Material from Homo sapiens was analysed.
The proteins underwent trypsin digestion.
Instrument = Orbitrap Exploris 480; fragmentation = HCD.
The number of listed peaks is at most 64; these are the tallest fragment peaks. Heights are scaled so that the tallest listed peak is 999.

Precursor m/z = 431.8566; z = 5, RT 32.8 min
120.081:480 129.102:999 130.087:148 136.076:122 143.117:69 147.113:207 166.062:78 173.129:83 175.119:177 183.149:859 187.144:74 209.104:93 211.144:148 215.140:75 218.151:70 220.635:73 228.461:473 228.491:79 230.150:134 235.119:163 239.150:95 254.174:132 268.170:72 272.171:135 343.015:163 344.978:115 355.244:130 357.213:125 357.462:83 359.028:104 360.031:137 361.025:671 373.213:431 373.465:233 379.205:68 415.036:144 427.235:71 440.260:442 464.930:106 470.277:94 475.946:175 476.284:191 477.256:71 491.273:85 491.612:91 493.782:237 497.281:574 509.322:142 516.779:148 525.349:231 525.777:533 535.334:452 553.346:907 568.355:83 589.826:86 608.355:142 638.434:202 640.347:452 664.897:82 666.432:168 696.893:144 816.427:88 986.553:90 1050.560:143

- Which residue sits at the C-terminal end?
  That is arginine (R).

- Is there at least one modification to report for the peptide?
  The answer is yes: oxidation on M14.

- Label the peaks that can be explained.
  120.081 b(2)-NH3^2; 175.119 y(1); 183.149 internal-IP-CO; 187.144 internal-TI-CO; 211.144 internal-IP; 215.140 internal-TI; 220.635 y(4)^2; 230.150 internal-TK; 235.119 internal-PH; 239.150 b(2)-NH3; 268.170 b(5)-H2O^2; 272.171 y(2); 355.244 b(3); 427.235 y(11)^3; 440.260 y(4); 464.930 y(12)^3; 477.256 y(8)^2; 493.782 y(9)-CH4SO^2; 497.281 y(13)^3; 516.779 y(9)-H2O^2; 525.349 a(5); 525.777 y(9)^2; 535.334 b(5)-H2O; 553.346 b(5); 568.355 y(5); 589.826 y(10)^2; 608.355 y(11)-CH4SO^2; 638.434 a(6); 640.347 y(11)^2; 664.897 y(12)-CH4SO^2; 666.432 b(6); 696.893 y(12)^2; 986.553 y(9)-CH4SO; 1050.560 y(9)

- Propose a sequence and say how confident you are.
  VRVPTIPITKPHTM[+15.9949]KPAPR, 0.99

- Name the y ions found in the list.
  y1, y2, y4, y5, y8, y9, y10, y11, y12 and y13.

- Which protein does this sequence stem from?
  Lysine-specific demethylase 2A (KDM2A, Q9Y2K7), residues 530 to 548.

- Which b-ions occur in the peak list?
  b3, b5 and b6.